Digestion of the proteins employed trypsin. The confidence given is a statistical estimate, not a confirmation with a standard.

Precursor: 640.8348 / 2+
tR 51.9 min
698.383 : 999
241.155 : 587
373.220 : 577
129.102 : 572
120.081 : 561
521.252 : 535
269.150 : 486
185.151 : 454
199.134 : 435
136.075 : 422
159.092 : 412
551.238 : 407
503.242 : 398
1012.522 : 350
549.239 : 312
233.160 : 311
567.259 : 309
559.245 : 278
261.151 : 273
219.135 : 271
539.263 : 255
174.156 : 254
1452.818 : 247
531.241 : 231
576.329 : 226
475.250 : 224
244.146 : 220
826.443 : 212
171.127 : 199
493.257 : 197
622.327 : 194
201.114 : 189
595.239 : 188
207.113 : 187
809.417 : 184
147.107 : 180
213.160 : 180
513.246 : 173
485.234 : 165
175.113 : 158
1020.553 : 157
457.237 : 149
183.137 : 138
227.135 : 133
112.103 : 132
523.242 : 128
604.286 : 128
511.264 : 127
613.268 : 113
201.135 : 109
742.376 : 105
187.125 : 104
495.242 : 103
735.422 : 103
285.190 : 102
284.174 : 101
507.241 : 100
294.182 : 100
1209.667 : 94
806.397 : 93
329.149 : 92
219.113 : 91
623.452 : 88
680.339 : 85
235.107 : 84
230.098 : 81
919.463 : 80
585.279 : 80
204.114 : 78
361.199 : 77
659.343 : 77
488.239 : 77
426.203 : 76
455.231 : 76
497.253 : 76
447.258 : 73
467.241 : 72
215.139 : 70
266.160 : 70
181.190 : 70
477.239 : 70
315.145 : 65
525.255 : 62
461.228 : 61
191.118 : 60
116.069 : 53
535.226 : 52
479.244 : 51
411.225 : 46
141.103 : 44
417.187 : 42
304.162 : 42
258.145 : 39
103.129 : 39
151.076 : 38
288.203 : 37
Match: [Delta:H(2)C(2)]-ELWQPIDPTR
Est. probability: 85%
Also possible: n/a
Modifications: an acetaldehyde adduct on the N-terminus; Theoretical neutral mass: 1279.6561 Da; Order not shown by the fragments: E1-L2, I6-D7, P8-R10
Ions assigned:
159.092  immonium W
241.155  a2
269.150  b2
373.220  y3
455.231  b3
680.339  b5
698.383  y6
809.417  y7-NH3
826.443  y7
1012.522  y8